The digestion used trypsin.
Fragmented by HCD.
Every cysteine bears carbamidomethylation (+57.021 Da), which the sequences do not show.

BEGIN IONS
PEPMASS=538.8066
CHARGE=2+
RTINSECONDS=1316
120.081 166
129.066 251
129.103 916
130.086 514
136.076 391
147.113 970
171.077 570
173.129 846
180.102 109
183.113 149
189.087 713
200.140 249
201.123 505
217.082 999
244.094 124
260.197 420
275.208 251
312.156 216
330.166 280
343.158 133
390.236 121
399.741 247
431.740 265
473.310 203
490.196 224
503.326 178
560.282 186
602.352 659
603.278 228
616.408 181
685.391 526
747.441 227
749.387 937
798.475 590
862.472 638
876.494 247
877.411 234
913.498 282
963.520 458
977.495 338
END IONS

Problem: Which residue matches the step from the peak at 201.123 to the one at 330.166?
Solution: The spacing comes out at 129.043. That corresponds to glutamate (E), residue mass 129.043.

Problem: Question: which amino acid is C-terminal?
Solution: Lysine, written K.

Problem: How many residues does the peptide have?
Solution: Its length is 9 residues.

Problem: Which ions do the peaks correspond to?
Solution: 147.11 -> y(1) +K | 275.21 -> y(2) +K | 390.24 -> y(3) +D | 503.33 -> y(4) +L | 616.41 -> y(5) +I | 747.44 -> y(6) +M | 876.49 -> y(7) +E | 963.52 -> y(8) +S | 201.12 -> b(2) +LS | 330.17 -> b(3) +E | 129.10 -> y(1)-H2O | 130.09 -> y(1)-NH3 | 183.11 -> b(2)-H2O | 312.16 -> b(3)-H2O | 173.13 -> a(2)

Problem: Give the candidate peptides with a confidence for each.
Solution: {"LSEMILDKK": "99%"}
Probable second peptide in the scan: TDLM[+15.9949]ENVIK/2 at m/z 539.78, with 217.08 -> b(2) | 260.20 -> y(2) | 473.31 -> y(4) | 602.35 -> y(5) | 749.39 -> y(6) | 862.47 -> y(7) | 977.50 -> y(8)